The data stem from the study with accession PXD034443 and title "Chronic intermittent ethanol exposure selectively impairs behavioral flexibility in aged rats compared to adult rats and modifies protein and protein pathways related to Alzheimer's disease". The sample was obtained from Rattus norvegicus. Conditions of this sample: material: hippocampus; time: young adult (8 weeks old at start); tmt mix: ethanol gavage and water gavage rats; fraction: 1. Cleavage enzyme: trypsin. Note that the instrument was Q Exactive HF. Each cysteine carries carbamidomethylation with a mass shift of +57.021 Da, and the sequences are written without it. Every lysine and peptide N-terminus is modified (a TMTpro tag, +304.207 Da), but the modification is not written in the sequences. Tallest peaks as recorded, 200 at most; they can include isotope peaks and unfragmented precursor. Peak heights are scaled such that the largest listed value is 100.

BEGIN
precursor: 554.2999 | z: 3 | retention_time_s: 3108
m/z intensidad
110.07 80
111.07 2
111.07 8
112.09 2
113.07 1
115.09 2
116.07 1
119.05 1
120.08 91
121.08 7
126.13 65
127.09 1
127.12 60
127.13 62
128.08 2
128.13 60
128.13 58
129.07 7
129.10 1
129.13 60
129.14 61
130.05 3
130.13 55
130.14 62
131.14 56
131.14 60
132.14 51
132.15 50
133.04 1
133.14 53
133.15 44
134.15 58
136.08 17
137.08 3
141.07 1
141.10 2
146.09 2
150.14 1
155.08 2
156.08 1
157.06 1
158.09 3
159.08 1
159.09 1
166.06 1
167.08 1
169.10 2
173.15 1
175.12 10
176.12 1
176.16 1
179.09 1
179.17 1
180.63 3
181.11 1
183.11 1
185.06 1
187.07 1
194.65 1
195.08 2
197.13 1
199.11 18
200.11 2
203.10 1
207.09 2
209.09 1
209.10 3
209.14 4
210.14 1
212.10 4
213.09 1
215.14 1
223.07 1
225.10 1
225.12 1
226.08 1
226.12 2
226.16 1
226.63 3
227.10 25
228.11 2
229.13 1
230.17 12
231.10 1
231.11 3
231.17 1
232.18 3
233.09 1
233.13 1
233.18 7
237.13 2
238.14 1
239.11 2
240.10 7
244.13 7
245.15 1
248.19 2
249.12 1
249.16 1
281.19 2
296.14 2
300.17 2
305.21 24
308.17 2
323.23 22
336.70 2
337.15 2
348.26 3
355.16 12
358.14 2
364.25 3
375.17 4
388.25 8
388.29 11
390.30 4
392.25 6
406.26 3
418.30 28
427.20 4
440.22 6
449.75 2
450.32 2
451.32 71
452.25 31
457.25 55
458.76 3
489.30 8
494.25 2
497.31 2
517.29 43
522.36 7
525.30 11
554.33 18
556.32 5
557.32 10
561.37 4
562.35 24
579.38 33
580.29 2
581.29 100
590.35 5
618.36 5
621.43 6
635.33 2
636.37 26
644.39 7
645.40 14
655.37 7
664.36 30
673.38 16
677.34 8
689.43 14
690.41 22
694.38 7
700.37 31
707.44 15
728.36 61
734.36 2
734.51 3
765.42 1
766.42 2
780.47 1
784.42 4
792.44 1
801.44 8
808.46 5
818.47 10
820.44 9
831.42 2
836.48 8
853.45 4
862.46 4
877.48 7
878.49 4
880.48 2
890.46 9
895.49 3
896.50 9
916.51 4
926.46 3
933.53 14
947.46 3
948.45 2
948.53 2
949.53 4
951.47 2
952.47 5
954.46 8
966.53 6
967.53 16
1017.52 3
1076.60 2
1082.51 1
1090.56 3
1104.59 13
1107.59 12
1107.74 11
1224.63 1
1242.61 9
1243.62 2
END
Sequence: M[Oxidation]EFPEQQK
Confidence: 0.99
Chemical formula: C61[13C]14H119N13[15N]4O22S | Share of listed intensity explained: 66% | Backbone bonds with an ion: 7 of 7 | Species: Rattus norvegicus | Observed mass: 1659.878 Da
Matched peaks: b2 581.29; F immonium 120.08; y1 451.32; reporter 126.13; reporter 130.14; reporter 127.13; reporter 129.14; b3 728.36; reporter 127.12; reporter 128.13; reporter 131.14; reporter 129.13; reporter 128.13; reporter 134.15; reporter 131.14; reporter 130.13; reporter 133.14; reporter 132.14; reporter 132.15; reporter 133.15; b2-CH4SO 517.29; y2 579.38; a3 700.37; b1 452.25; b3-CH4SO 664.36; y2-NH3 562.35; tag ion 305.21; y3-NH3 690.41; y3 707.44; y3-H2O 689.43; y5 933.53; int PEQ 355.16; y4-H2O 818.47; b5-CH4SO 890.46; y4 836.48; b5 954.46; F immonium isotope 121.08; y2-H2O 561.37; y5-NH3 916.51; a5 926.46; y5-NH3++ 458.76; int PEQ-H2O 337.15; b6 1082.51; y1++ 226.16